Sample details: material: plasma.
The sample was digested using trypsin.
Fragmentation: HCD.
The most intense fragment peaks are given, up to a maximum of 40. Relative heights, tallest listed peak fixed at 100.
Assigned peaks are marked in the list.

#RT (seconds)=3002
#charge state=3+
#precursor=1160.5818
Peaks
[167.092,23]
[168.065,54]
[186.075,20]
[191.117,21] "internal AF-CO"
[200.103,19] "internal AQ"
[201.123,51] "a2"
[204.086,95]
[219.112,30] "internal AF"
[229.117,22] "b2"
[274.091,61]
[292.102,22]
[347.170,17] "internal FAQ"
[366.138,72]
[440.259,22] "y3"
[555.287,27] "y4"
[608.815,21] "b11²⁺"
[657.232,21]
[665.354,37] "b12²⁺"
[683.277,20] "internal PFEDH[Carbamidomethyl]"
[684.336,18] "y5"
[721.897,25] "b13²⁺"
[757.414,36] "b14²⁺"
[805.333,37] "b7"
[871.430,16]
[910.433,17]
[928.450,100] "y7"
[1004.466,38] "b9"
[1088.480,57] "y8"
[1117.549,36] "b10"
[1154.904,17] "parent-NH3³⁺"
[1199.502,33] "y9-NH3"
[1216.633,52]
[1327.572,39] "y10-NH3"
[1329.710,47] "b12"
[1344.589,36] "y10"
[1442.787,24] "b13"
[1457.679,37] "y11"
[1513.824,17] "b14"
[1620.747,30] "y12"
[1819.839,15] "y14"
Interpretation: DLGEENFKALVLIAFAQYLQQC[Carbamidomethyl]PFEDH[Carbamidomethyl]VK
ID confidence: 0.70
Also possible: DLGEENFKALVLIAFAQYLQQC[Carbamidomethyl]PFEDHVK[Carbamidomethyl] 0.05
The doubt is over which residue is modified.